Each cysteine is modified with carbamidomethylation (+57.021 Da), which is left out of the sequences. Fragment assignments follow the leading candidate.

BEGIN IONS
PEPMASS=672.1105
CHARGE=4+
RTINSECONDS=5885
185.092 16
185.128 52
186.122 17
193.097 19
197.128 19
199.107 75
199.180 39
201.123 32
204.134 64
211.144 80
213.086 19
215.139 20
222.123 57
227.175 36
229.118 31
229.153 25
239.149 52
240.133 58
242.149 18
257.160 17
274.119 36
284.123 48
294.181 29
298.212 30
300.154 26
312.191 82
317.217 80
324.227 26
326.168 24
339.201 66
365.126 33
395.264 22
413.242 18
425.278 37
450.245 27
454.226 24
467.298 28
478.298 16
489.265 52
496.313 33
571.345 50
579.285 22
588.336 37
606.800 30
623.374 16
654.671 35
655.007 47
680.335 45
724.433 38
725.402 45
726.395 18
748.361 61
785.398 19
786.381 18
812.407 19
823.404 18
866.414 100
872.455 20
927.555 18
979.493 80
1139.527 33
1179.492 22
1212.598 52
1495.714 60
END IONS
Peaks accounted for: [(312.191, "b3"), (317.217, "y3"), (199.107, "b2"), (339.201, "int(PLQ)"), (204.134, "y2"), (748.361, "y14++"), (1495.714, "y14"), (489.265, "y5"), (1212.598, "y11"), (284.123, "int(PGE)"), (655.007, "y18+++ isotope"), (425.278, "b4"), (588.336, "y6"), (654.671, "y18+++"), (496.313, "b5"), (606.800, "y11++"), (298.212, "int(ILA)"), (294.181, "b3-H2O"), (467.298, "int(PLQK)"), (300.154, "int(AID)"), (324.227, "int(PIL)"), (454.226, "int(DPLQ)"), (326.168, "int(IDP)"), (395.264, "int(PILA)"), (872.455, "y8"), (812.407, "y15++"), (186.122, "y2-H2O"), (478.298, "b5-H2O"), (623.374, "int(PILAID)")]
Candidates, best first: {"TPILAIDPLQKPGEPENFHVGDIGK": "near certain"}
Modified residues: none
Theoretical neutral mass: 2684.4174 Da
Precursor error: -1.7 ppm
Cleavages seen: 13 of 24
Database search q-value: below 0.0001
Protein: Titin isoform X1 (ttn.2, A0AC58GHF7)
Residues: 16786-16810
Order not fixed by the main ion series: T1-P2, I6-D7, P8-Q10, P12-E14, P15-N17, F18-H19, G21-D22, G24-K25

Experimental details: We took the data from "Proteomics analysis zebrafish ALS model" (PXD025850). Biological source: Danio rerio. Sample details: material: whole larvae; time: 6 days post fertilization. Protease used: trypsin. Instrument used: Q Exactive.